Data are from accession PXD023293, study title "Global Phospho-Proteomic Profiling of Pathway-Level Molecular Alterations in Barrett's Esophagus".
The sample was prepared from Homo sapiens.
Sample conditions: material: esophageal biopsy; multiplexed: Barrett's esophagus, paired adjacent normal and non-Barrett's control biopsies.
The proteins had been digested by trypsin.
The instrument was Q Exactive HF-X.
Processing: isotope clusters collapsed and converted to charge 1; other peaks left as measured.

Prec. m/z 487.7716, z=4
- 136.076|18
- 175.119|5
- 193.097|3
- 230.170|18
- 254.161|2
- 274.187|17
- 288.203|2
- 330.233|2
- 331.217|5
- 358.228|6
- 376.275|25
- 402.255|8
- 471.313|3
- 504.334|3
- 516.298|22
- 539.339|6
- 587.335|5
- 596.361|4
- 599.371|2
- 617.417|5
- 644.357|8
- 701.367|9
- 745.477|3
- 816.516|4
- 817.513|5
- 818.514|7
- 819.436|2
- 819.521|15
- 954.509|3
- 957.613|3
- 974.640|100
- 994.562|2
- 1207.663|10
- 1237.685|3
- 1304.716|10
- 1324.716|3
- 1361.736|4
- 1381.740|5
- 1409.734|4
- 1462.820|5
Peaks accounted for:
376.275	y1
516.298	b3
230.170	intact tag
136.076	immonium Y
1207.663	y9
1304.716	y10
402.255	b2
644.357	b5
539.339	y2
331.217	b1
1381.740	a13
587.335	b4
596.361	y3
1361.736	y11
1409.734	b13
954.509	y7
994.562	b8
Likeliest peptide: (+229.16)-TANAGPPRPSSSGYK(+229.16)
Conf.: 0.99
Could also be: -
Modified residues: a TMT 6/10/11-plex tag on the N-terminus and a TMT 6/10/11-plex tag on K15
Theoretical neutral mass: 1947.0580 Da
Bond coverage: 10 of 14
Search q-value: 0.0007
Organism: Homo sapiens